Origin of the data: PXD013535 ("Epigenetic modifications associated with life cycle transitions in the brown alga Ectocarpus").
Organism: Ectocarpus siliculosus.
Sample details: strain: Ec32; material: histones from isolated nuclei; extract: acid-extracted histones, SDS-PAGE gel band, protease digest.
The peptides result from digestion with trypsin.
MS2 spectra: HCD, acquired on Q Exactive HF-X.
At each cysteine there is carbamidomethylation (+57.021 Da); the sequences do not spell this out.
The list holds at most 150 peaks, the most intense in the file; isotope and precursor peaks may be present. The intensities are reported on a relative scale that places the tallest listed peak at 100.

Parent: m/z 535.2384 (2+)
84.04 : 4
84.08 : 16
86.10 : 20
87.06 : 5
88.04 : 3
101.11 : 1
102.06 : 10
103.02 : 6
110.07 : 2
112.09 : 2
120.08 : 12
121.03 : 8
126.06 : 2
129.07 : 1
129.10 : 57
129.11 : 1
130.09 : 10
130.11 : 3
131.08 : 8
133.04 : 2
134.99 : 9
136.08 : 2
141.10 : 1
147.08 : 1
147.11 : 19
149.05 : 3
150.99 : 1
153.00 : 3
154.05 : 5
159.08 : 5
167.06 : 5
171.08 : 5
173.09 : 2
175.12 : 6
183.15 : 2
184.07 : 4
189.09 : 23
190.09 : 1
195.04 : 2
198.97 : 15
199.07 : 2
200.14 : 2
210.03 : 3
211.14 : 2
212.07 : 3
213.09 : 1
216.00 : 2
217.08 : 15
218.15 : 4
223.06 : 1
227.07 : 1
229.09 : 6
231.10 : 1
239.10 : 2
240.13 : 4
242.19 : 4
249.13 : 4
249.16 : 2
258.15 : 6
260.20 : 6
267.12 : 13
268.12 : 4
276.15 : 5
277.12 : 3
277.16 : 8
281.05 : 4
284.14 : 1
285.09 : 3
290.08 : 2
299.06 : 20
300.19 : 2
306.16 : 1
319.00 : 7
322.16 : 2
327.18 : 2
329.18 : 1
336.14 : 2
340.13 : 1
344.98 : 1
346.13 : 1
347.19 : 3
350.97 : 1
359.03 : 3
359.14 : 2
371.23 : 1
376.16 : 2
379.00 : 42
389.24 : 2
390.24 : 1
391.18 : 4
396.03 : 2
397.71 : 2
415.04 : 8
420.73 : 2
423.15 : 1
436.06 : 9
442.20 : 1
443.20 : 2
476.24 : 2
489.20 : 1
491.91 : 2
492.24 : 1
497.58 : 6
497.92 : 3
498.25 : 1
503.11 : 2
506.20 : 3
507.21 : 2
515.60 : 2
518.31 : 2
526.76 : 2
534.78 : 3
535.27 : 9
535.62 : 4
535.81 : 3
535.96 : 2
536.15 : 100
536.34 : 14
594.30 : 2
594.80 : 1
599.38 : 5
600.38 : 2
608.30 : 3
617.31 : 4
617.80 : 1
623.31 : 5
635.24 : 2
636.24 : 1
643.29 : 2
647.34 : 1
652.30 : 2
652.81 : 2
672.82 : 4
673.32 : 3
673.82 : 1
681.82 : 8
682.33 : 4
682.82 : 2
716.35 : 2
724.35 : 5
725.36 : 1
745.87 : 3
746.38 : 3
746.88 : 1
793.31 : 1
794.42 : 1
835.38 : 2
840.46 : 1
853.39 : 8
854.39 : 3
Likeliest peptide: SEETFEEAK, 99%
Chemical formula: C45H68N10O20; Theoretical neutral mass: 1068.4611 Da; Bonds covered: 7 of 8; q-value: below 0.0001; From protein: glutamate-1-semialdehyde 2,1-aminomutase (GSA, D7G5Q0); Protein's organism: Ectocarpus siliculosus; Order not fixed by the main ion series: S1-E2
Annotation:
84.04 Imm-E-H2O
84.08 Imm-K-NH3
101.11 Imm-K
102.06 Imm-E
120.08 Imm-F
129.10 y1-H2O
130.09 y1-NH3
130.11 y1-H2O+i
147.11 y1
189.09 a2
190.09 a2+i
199.07 b2-H2O
200.14 y2-H2O
217.08 b2
218.15 y2
329.18 y3-H2O
346.13 b3
347.19 y3
476.24 y4
623.31 y5
724.35 y6
725.36 y6+i
835.38 y7-H2O
853.39 y7
854.39 y7+i